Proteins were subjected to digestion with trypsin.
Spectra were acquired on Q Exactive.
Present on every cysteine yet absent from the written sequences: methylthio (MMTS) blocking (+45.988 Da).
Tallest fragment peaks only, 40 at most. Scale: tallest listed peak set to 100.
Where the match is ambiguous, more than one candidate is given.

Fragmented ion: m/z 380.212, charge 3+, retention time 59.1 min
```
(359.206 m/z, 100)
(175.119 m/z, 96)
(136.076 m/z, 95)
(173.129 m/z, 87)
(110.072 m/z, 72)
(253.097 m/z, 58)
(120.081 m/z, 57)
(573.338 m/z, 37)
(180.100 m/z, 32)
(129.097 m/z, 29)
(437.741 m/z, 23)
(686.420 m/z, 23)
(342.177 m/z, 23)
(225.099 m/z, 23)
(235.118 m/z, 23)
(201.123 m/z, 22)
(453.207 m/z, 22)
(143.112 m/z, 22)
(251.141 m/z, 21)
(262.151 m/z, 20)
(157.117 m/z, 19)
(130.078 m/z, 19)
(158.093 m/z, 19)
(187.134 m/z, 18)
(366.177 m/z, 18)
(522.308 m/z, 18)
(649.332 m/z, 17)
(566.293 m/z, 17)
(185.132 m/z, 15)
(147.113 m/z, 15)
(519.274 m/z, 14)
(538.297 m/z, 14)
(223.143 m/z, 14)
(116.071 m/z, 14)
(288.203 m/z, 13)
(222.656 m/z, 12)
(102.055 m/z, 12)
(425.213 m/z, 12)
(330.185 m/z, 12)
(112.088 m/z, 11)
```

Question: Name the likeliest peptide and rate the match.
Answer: SIDHLTIPSR, 99%

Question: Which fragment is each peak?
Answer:
- y1, 175.119
- y2, 262.151
- y3, 359.206
- y5, 573.338
- y6, 686.420
- b2, 201.123
- b4, 453.207
- b5, 566.293
- y1-17, 158.093
- y3-17, 342.177
- b6-18, 649.332
- a2, 173.129
- a4, 425.213
- a5, 538.297
- int IDH, 366.177
- immonium H, 110.072
- immonium R-17, 112.088

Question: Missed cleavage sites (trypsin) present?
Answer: None.

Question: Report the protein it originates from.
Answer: Isoleucine--tRNA ligase, cytoplasmic (IARS, A0A8V1AAK5), residues 518 to 527.